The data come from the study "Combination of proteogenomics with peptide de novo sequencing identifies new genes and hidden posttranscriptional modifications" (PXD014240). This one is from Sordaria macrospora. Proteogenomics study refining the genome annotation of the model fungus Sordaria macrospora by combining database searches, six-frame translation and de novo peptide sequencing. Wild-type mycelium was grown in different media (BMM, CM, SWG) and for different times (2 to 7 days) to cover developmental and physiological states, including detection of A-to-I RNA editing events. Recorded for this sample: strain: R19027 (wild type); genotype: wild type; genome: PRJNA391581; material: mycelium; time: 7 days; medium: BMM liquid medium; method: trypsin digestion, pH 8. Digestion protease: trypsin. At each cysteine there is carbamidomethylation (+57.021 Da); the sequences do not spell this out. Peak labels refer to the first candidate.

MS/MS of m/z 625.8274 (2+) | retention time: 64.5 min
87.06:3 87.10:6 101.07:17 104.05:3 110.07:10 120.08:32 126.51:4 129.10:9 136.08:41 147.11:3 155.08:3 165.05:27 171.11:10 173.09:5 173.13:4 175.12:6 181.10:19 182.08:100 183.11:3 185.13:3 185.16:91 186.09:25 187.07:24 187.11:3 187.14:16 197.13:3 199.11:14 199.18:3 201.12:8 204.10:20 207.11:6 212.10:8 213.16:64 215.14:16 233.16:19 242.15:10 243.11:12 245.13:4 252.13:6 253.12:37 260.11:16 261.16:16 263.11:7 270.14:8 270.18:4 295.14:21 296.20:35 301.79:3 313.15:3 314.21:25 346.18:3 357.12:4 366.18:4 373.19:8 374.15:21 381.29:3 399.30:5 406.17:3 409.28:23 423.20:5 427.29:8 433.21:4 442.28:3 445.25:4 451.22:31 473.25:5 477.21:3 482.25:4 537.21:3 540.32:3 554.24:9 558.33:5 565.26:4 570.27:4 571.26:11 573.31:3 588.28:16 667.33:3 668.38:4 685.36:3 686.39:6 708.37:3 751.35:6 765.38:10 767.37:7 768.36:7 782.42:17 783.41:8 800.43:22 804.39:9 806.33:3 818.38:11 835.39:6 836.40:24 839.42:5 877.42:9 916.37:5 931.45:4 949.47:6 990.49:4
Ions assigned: 87.06 [immonium N]; 101.07 [immonium Q]; 104.05 [immonium M]; 136.08 [immonium Y]; 155.08 [int(TA-H2O)]; 171.11 [int(PT-CO)]; 173.09 [int(TA)]; 173.13 [int(VT-CO)]; 181.10 [int(PT-H2O)]; 182.08 [y1+]; 183.11 [int(VT-H2O)]; 185.16 [a2+]; 187.14 [int(TI-CO)]; 197.13 [int(TI-H2O)]; 199.11 [int(PT)]; 201.12 [int(VT)]; 212.10 [int(NP)]; 213.16 [b2+]; 215.14 [int(TI)]; 243.11 [int(QN)]; 245.13 [int(IM)]; 252.13 [int(PTA-H2O)]; 253.12 [y2+]; 260.11 [int(MQ)]; 270.14 [int(PTA)]; 295.14 [int(NPT-H2O)]; 296.20 [b3-H2O+]; 313.15 [int(NPT)]; 314.21 [b3+]; 346.18 [int(TIM)]; 373.19 [int(IMQ)]; 374.15 [int(MQN)]; 399.30 [a4+]; 409.28 [b4-H2O+]; 427.29 [b4+]; 433.21 [y4-H2O+]; 445.25 [int(VTIM)]; 451.22 [y4+]; 540.32 [b5-H2O+]; 558.33 [b5+]; 565.26 [y5+]; 668.38 [b6-H2O+]; 686.39 [b6+]; 782.42 [b7-H2O+]; 783.41 [b7-NH3+]; 800.43 [b7+]
Peptide call: IVTIMQNPTAY
Posterior probability: 99%
Next best: none close
Mods: none | Error: +2.1 ppm | Protein match: 40S ribosomal protein S18 (SMACR_01909, A0A8S8ZZK7) | Protein's organism: Sordaria macrospora | Observed mass: 1249.640 Da | Residues whose order the peaks leave open: I1-V2, P8-T9